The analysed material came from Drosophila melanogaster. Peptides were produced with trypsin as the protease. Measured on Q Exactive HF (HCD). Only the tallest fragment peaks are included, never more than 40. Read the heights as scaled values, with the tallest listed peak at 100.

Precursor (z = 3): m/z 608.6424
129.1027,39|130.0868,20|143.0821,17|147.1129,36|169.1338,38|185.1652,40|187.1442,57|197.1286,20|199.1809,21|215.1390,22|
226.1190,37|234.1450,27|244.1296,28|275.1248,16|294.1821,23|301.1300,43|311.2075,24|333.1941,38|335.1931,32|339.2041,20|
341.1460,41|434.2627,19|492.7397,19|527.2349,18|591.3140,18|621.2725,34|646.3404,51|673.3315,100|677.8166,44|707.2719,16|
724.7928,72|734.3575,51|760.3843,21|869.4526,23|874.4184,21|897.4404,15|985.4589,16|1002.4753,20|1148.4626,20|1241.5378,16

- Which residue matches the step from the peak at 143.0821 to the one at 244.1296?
  Taking the difference yields 101.0475, in agreement with threonine (T), residue mass 101.0477.

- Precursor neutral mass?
  The m/z less the proton mass (1.00728), all multiplied by 3, is 1822.905 Da.

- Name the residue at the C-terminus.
  Lysine (K).

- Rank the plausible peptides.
  AATLLLDNDHNPDVTSK [very high]

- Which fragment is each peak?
  y1-H2O at 129.1027; y1-NH3 at 130.0868; b2 at 143.0821; y1 at 147.1129; b3-H2O at 226.1190; y2 at 234.1450; b3 at 244.1296; y3 at 335.1931; b4-H2O at 339.2041; y4 at 434.2627; y11++ at 621.2725; y6 at 646.3404; y12++ at 677.8166; y13++ at 734.3575; y7 at 760.3843; y8 at 897.4404; y11 at 1241.5378

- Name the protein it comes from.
  Ankyrin 2, isoform U (Ank2, M9MRX4), residues 187 to 203; the same sequence is also encoded elsewhere (other genes: 1).

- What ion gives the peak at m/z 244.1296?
  The peak at m/z 244.1296 is the ion b3, which here means the first 3 residues (AAT), charge 1+.